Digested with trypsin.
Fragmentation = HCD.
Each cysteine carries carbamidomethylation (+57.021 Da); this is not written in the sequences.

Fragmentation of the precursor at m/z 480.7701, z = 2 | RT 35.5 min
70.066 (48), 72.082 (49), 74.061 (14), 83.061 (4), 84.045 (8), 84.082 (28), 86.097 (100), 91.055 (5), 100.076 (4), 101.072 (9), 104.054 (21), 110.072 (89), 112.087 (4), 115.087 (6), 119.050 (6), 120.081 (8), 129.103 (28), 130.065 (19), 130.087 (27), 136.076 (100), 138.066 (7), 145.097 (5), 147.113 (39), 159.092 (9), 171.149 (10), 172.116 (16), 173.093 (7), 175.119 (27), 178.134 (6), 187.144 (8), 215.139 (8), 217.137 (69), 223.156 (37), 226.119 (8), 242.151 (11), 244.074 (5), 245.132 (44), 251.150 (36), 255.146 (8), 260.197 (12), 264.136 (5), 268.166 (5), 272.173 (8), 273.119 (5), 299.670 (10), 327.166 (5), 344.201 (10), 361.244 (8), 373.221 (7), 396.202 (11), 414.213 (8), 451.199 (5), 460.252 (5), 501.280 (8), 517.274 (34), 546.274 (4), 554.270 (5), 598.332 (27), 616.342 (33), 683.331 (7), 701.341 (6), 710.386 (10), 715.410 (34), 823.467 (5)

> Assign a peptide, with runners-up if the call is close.
1. HLYWTLK	secure, 99%

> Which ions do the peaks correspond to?
74.06 = immonium T | 84.08 = immonium K-NH3 | 86.10 = immonium L/I | 110.07 = immonium H | 129.10 = y1-H2O | 130.09 = y1-NH3 | 136.08 = immonium Y | 147.11 = y1 | 159.09 = immonium W | 187.14 = int TL-CO | 215.14 = int TL | 223.16 = a2 | 251.15 = b2 | 260.20 = y2 | 361.24 = y3 | 396.20 = b3-H2O | 414.21 = b3 | 451.20 = int YWT | 683.33 = b5-H2O | 701.34 = b5 | 710.39 = y5 | 823.47 = y6